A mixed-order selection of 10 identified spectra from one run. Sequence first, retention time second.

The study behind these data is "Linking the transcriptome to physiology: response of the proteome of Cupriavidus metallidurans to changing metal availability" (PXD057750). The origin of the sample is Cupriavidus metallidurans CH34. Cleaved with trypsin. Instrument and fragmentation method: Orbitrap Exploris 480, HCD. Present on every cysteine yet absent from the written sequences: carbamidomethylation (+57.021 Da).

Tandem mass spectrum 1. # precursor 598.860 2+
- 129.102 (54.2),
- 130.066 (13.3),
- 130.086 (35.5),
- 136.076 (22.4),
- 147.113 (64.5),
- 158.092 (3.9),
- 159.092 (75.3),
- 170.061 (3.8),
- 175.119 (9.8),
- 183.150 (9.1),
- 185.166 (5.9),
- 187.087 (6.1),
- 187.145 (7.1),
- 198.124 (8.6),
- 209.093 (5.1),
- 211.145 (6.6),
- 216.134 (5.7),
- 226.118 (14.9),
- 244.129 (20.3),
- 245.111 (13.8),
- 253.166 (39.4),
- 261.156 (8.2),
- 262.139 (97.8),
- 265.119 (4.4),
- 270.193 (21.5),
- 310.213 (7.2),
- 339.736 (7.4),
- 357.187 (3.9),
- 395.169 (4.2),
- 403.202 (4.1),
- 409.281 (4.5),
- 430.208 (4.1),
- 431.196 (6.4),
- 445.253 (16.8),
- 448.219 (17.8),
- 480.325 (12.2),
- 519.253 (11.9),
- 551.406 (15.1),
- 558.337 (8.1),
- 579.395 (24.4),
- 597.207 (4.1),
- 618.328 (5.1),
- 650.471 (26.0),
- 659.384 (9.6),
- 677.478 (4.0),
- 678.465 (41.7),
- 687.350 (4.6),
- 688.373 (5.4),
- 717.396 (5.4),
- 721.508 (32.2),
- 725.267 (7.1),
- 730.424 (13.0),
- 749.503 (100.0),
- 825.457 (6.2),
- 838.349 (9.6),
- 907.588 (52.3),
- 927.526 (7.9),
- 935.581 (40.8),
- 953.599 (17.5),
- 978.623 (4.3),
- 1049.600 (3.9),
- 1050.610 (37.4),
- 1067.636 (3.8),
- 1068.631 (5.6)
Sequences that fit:
1) LRPIVVAWN(deam)K, 0.99
Ion assignments: y1 = 147.113, y2 = 262.139, y3 = 448.219, y4 = 519.253, y5 = 618.328, y6 = 717.396, y8 = 927.526, b2 = 270.193, b4 = 480.325, b5 = 579.395, b6 = 678.465, b6^2 = 339.736, b7 = 749.503, b8 = 935.581, b9 = 1050.610, y1-18 = 129.102, y1-17 = 130.086, y2-18 = 244.129, y2-17 = 245.111, y3-18 = 430.208, y3-17 = 431.196, b2-17 = 253.166, a6 = 650.471, a7 = 721.508, a8 = 907.588, int PI-28 = 183.150, int PI = 211.145, int PIV = 310.213, int PIVV = 409.281, imm(W) = 159.092
RT: 74.4 min

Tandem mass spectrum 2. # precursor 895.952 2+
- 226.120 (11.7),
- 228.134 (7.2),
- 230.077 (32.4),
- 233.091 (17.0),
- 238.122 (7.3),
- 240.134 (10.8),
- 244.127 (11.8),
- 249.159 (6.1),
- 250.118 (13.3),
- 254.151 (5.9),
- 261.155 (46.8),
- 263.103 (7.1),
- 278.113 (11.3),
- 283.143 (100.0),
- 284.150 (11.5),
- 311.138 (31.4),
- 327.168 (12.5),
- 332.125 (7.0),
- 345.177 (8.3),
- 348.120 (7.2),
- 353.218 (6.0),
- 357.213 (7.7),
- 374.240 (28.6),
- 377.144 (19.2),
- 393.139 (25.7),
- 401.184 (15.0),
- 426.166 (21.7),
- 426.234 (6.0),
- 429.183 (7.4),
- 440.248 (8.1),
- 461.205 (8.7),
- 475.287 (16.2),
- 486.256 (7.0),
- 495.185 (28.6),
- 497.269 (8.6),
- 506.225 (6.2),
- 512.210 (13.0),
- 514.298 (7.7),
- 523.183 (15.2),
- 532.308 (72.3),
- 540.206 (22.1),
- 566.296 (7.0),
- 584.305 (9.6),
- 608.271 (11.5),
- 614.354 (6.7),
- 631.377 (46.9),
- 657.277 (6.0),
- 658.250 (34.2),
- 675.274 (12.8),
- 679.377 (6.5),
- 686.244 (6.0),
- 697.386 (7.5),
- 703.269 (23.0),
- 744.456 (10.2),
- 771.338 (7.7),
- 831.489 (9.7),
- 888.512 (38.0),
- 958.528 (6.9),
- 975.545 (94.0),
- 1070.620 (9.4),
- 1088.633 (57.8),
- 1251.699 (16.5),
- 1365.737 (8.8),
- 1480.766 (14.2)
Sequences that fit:
1) YFDNYLSGSIVGTLNK, 0.99
Ion assignments: y2 = 261.155, y3 = 374.240, y4 = 475.287, y5 = 532.308, y6 = 631.377, y7 = 744.456, y8 = 831.489, y9 = 888.512, y10 = 975.545, y11 = 1088.633, y12 = 1251.699, y13 = 1365.737, y14 = 1480.766, b2 = 311.138, b3 = 426.166, b4 = 540.206, b5 = 703.269, y2-17 = 244.127, y3-17 = 357.213, y5-18 = 514.298, y6-17 = 614.354, y10-17 = 958.528, y11-18 = 1070.620, b4-17 = 523.183, b5-17 = 686.244, a2 = 283.143, a4 = 512.210, a5 = 675.274, int LN = 228.134, int DN = 230.077, int NY-28 = 250.118, int FD = 263.103, int NY = 278.113, int LSGS = 345.177, int FDN = 377.144, int DNY = 393.139, int DNYL = 506.225
RT: 114.9 min

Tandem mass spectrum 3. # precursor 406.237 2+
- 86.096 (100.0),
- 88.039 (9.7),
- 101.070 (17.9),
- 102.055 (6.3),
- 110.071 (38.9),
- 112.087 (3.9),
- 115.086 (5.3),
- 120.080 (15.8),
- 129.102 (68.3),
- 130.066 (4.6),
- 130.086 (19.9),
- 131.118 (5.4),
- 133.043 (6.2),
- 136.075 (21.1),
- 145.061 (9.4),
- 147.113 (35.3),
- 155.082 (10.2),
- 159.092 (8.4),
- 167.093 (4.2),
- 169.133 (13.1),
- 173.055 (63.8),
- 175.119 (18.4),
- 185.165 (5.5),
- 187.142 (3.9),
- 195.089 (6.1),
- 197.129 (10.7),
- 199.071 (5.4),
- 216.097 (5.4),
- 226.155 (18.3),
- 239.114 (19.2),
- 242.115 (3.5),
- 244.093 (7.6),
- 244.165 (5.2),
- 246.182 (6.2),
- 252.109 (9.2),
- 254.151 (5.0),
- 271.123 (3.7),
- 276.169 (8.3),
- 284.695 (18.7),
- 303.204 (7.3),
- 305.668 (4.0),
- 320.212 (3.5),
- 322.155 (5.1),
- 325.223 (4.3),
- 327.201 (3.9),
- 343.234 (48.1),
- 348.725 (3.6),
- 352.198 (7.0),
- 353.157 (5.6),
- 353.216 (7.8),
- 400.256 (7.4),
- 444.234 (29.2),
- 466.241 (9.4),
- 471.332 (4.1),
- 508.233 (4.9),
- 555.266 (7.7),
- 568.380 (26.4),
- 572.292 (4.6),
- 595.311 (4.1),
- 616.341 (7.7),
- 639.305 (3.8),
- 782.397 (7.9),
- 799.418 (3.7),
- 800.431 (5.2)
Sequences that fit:
1) DGAPKPVK, 0.99
Ion assignments: y1 = 147.113, y2 = 246.182, y3 = 343.234, y4 = 471.332, y5 = 568.380, y5^2 = 284.695, y6^2 = 320.212, y7^2 = 348.725, b2 = 173.055, b3 = 244.093, y1-18 = 129.102, y1-17 = 130.086, y3-18 = 325.223, a1 = 88.039, a2 = 145.061, a3 = 216.097
RT: 39.3 min

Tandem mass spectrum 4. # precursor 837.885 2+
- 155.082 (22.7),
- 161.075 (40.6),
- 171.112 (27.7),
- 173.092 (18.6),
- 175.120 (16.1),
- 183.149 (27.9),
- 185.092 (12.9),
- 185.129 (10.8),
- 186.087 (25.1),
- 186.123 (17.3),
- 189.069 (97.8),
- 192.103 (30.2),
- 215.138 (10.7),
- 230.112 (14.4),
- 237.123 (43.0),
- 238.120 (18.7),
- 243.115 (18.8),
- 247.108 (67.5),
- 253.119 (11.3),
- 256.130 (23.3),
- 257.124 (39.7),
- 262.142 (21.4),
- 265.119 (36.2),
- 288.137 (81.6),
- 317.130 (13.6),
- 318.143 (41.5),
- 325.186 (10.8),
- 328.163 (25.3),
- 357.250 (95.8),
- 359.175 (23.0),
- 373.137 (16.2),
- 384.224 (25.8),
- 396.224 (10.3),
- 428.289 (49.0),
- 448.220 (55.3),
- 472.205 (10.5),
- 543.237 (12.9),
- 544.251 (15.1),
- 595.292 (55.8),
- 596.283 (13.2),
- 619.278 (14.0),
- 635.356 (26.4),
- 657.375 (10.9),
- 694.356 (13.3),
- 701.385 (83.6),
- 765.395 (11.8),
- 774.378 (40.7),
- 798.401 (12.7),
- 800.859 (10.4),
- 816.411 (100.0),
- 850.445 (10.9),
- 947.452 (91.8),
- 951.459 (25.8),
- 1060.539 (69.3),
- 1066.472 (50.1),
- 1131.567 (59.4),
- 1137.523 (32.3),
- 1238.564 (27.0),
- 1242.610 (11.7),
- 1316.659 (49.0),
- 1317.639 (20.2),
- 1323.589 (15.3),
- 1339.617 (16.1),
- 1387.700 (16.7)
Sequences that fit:
1) YTATTAN(deam)GEAVFWDK, 0.99
Ion assignments: y2 = 262.142, y3 = 448.220, y4 = 595.292, y5 = 694.356, y6 = 765.395, y8 = 951.459, y10 = 1137.523, y11 = 1238.564, y12 = 1339.617, b2 = 265.119, b2-18 = 247.108, b3-18 = 318.143, a2 = 237.123, int AN(deam)GE = 373.137
RT: 77.7 min

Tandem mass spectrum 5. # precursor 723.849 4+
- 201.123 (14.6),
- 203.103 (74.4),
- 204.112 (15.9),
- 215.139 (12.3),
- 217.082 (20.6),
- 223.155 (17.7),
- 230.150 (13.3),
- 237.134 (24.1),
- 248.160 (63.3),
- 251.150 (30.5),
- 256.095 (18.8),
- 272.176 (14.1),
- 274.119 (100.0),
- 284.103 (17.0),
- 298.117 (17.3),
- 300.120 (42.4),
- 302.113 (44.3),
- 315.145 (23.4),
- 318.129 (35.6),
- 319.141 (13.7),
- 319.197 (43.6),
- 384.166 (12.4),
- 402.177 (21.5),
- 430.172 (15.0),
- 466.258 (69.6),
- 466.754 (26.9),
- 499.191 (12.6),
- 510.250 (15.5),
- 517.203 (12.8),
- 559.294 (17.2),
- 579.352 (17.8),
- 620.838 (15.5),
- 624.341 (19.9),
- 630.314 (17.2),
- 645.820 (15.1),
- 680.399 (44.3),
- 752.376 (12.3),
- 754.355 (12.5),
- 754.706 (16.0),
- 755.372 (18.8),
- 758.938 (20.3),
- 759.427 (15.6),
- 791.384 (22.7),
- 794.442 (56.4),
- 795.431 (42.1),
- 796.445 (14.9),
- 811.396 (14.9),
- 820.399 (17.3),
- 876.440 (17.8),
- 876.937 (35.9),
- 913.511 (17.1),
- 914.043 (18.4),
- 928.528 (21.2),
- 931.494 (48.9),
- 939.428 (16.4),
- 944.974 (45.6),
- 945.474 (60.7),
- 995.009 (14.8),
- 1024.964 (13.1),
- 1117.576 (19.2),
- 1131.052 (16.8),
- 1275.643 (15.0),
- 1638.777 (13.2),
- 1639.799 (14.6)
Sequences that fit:
1) TTDWQSWVHLESFSAWHNTLFATK, 0.99
Ion assignments: y2 = 248.160, y3 = 319.197, y4 = 466.258, y5 = 579.352, y6 = 680.399, y7 = 794.442, y8 = 931.494, y9 = 1117.576, y9^2 = 559.294, y11 = 1275.643, y13^2 = 755.372, y14 = 1638.777, y15^2 = 876.440, y16^2 = 944.974, y16^3 = 630.314, y19^2 = 1131.052, b2 = 203.103, b3 = 318.129, y2-18 = 230.150, y14-17^2 = 811.396, b3-18 = 300.120, int TL = 215.139, int TD = 217.082, int HL-28 = 223.155, int VH = 237.134, int HL = 251.150, int SW = 274.119, int DW = 302.113, int WQ = 315.145, int WQS-18 = 384.166, int WQS = 402.177, int DWQ = 430.172, int DWQS = 517.203, y15^2 M+1 = 876.937, y16^2 M+1 = 945.474
RT: 145.4 min

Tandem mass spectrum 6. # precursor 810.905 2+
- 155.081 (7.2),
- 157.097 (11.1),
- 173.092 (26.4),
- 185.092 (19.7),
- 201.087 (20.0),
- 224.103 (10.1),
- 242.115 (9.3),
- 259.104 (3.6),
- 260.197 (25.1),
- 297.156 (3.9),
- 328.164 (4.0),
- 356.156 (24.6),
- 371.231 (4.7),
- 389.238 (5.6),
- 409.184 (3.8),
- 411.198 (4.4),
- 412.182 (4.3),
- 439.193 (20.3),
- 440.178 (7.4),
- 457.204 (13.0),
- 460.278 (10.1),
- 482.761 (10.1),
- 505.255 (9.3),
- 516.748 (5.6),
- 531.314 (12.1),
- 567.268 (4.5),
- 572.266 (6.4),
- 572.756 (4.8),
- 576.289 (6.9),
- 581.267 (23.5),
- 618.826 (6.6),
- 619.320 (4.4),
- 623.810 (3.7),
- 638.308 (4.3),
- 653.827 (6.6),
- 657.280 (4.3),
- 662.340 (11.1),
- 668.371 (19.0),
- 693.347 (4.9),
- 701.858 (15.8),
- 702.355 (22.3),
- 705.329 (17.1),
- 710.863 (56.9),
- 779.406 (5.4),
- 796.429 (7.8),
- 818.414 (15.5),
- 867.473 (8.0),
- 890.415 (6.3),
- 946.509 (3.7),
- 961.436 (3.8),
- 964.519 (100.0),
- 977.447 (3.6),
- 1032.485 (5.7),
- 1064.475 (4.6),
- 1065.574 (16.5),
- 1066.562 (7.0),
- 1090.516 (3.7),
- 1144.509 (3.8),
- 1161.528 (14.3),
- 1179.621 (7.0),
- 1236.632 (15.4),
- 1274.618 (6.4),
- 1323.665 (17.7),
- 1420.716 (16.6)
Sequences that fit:
1) AEPSGNTPAQHAAEIK, 0.99
Ion assignments: y2 = 260.197, y3 = 389.238, y4 = 460.278, y5 = 531.314, y6 = 668.371, y7 = 796.429, y8 = 867.473, y9 = 964.519, y9^2 = 482.761, y10 = 1065.574, y11 = 1179.621, y12 = 1236.632, y12^2 = 618.826, y13 = 1323.665, y13^2 = 662.340, y14 = 1420.716, y14^2 = 710.863, b2 = 201.087, b7 = 657.280, b12 = 1161.528, b12^2 = 581.267, y3-18 = 371.231, y7-17 = 779.406, y9-18 = 946.509, y13-17^2 = 653.827, y14-18^2 = 701.858, y14-17^2 = 702.355, b12-17 = 1144.509, b12-18^2 = 572.266, b12-17^2 = 572.756, a2 = 173.092, int PS-28 = 157.097, int PS = 185.092, int PSG-18 = 224.103, int PSG = 242.115, int SGN = 259.104, int PAQ = 297.156, int PSGN = 356.156, int HAAE = 409.184, int PSGNT = 457.204, int PAQHA = 505.255, int PAQHAA = 576.289
RT: 37.8 min

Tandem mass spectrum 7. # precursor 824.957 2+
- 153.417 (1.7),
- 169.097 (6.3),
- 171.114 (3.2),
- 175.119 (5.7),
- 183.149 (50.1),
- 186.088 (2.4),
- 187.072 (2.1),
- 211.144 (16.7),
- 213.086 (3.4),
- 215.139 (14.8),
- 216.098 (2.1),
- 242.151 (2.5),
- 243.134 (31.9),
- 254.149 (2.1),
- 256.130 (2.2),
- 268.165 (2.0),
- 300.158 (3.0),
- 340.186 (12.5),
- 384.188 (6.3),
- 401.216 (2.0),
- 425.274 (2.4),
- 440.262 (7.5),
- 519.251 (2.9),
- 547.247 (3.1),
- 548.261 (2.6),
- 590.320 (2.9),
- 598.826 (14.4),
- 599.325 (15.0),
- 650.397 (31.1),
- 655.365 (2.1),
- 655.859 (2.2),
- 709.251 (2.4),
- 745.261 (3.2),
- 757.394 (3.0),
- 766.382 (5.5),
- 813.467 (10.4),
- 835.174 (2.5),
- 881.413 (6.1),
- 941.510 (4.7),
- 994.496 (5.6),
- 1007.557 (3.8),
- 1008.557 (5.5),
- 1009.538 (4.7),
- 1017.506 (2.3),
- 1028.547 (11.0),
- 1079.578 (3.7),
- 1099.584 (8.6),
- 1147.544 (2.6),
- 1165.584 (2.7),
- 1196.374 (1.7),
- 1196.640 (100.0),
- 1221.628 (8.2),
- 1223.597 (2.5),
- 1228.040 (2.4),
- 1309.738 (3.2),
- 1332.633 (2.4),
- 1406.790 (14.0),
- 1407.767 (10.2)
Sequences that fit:
1) IEPIPASQYPLPAPR, 0.99
Ion assignments: y1 = 175.119, y4 = 440.262, y6 = 650.397, y7 = 813.467, y8 = 941.510, y9 = 1028.547, y10 = 1099.584, y11 = 1196.640, y11^2 = 598.826, y12 = 1309.738, y12^2 = 655.365, y13 = 1406.790, b2 = 243.134, b3 = 340.186, y11-17^2 = 590.320, a2 = 215.139, int PA = 169.097, int PI-28 = 183.149, int PI = 211.144, int SQ = 216.098, int PAS = 256.130, int PASQ = 384.188, int PASQY = 547.247, y11^2 M+1 = 599.325
RT: 91.1 min

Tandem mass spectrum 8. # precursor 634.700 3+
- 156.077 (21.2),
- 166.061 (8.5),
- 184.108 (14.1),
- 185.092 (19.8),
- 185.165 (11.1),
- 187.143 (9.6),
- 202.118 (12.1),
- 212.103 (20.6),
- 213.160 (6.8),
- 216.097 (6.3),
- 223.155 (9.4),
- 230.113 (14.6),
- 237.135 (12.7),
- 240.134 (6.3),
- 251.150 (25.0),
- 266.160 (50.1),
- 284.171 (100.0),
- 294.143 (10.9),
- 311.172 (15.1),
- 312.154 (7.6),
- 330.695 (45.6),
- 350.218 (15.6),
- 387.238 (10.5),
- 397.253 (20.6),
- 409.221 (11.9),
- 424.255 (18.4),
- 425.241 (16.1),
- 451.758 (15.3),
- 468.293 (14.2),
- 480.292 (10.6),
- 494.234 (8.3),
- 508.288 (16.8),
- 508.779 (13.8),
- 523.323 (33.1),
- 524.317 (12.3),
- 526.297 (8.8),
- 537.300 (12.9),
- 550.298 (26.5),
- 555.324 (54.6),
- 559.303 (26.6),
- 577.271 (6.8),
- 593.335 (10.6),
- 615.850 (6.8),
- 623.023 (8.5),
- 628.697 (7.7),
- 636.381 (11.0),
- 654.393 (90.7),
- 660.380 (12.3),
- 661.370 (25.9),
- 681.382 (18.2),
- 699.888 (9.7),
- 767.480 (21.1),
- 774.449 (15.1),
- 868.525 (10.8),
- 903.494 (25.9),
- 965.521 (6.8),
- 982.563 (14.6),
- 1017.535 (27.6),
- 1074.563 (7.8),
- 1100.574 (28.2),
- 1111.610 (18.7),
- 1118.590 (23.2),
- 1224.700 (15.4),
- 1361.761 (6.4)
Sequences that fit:
1) QTVLVHLENTIVSAIHK, 0.99
Ion assignments: y2 = 284.171, y3 = 397.253, y4 = 468.293, y5 = 555.324, y6 = 654.393, y7 = 767.480, y8 = 868.525, y9 = 982.563, y10 = 1111.610, y11 = 1224.700, y12 = 1361.761, y12^2 = 681.382, b2 = 230.113, y2-18 = 266.160, y6-18 = 636.381, b2-18 = 212.103, b3-18 = 311.172, b3-17 = 312.154, b4-18 = 424.255, b4-17 = 425.241, b5-18 = 523.323, b5-17 = 524.317, b6-18 = 660.380, b6-17 = 661.370, b6-18^2 = 330.695, b7-17 = 774.449, b7-18^2 = 387.238, b8-17 = 903.494, b8-18^2 = 451.758, b9-17 = 1017.535, b9-18^2 = 508.779, b10-17 = 1118.590, b10-18^2 = 559.303, b11-18^2 = 615.850, a2 = 202.118, prec-18^3 = 628.697, int VL-28 = 185.165, int VL = 213.160, int NT = 216.097, int HL-28 = 223.155, int VH = 237.135, int HL = 251.150, int LVH = 350.218, int SAIH = 409.221, int HLEN = 494.234
RT: 149.6 min

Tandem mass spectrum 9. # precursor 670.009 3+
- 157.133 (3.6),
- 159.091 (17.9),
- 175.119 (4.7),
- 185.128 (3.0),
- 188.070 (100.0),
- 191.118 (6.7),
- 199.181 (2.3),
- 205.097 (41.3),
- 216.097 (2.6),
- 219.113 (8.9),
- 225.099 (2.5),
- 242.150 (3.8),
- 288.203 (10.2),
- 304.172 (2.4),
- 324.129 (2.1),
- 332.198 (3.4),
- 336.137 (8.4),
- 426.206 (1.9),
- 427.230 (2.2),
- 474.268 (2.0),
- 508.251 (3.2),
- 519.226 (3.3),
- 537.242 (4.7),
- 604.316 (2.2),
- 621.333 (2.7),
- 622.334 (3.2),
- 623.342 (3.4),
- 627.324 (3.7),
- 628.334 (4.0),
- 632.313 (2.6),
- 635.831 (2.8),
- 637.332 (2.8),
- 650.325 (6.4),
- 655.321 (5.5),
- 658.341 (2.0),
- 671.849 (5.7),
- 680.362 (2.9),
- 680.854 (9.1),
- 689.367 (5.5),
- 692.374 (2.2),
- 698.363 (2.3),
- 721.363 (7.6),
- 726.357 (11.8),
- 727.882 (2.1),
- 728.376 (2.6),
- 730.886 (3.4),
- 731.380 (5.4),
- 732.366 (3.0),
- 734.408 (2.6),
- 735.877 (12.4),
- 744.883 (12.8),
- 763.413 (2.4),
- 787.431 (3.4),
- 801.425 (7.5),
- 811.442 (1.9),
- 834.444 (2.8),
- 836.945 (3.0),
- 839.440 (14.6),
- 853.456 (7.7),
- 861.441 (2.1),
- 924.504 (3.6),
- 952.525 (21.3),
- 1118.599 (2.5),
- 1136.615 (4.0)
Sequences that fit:
1) FALADHAIIPSHSQLAMW, 0.99
Ion assignments: y1 = 205.097, y2 = 336.137, b2 = 219.113, b3 = 332.198, b6 = 655.321, b7 = 726.357, b8 = 839.440, b9 = 952.525, b11 = 1136.615, b12^2 = 637.332, b13^2 = 680.854, b14^2 = 744.883, b15^2 = 801.425, b16^2 = 836.945, b11-18 = 1118.599, b12-18^2 = 628.334, b13-18^2 = 671.849, b14-18^2 = 735.877, a2 = 191.118, a6 = 627.324, a7 = 698.363, a8 = 811.442, int AL-28 = 157.133, int AL = 185.128, int SQ = 216.097, int SH = 225.099, int QL = 242.150, int ADH = 324.129, int PSHSQ = 537.242, int PSHSQL = 650.325, imm(W) = 159.091
RT: 121.5 min

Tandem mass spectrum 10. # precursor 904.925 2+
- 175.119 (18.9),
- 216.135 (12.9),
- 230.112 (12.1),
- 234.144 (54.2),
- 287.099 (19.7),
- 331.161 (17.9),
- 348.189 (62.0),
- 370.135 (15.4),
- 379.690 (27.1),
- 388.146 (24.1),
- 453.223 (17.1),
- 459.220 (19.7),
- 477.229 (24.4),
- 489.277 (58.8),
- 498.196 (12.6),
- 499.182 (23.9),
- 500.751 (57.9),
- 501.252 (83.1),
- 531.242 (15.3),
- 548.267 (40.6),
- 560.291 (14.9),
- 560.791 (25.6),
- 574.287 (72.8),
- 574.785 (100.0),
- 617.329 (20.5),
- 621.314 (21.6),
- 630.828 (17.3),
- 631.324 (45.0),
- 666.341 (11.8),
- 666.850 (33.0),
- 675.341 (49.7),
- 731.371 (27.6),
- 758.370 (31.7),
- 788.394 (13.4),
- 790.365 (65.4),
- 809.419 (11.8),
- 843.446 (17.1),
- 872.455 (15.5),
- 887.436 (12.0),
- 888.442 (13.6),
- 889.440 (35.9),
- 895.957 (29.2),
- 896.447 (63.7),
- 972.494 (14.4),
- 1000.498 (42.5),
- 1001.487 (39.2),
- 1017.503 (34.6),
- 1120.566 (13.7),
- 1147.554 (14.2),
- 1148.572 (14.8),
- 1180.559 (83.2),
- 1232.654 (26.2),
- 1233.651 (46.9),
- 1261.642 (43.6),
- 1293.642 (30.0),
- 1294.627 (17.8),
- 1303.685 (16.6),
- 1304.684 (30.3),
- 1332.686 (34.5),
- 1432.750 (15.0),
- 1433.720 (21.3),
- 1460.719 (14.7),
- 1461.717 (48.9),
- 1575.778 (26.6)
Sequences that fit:
1) DGNTQIYQVN(deam)ADGSGLR, 0.99
Ion assignments: y1 = 175.119, y5 = 489.277, y7 = 675.341, y8 = 790.365, y9 = 889.440, y10 = 1017.503, y11 = 1180.559, y12 = 1293.642, b3 = 287.099, b4 = 388.146, b4-18 = 370.135, b5-18 = 498.196, b5-17 = 499.182
RT: 62.4 min